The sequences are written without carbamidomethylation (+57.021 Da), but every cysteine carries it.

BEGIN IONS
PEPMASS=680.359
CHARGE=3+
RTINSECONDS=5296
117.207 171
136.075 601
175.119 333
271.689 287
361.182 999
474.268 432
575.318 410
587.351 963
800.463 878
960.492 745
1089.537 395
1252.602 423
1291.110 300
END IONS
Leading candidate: YGALLGIVYECGGVLIGER (0.99)
Mods: only the fixed ones | Calculated monoisotopic mass: 2038.0557 Da | Intensity explained: 89% | Cleavages seen: 9 of 18 | Source protein: (salmon louse) hypothetical protein (LSAA_1253, A0A0K2U417) | Position in protein: 234-252 | Residues whose order the peaks leave open: Y1-G6, I7-V8, G12-V14, G17-E18
Ion assignments: {"175.119": "y1+", "361.182": "y3+", "474.268": "y4+", "587.351": "y5+", "800.463": "y8+", "960.492": "y9+", "1089.537": "y10+", "1252.602": "y11+", "575.318": "b6+", "136.075": "Imm-Y"}

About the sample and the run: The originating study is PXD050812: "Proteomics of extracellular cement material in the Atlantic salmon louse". Source species: Lepeophtheirus salmonis. Sample details: material: cement (egg string material); time: adult female; extract: SDS-PAGE gel band at 100 kDa. The proteins were cleaved with trypsin. Fragmentation: HCD; instrument: Orbitrap Eclipse.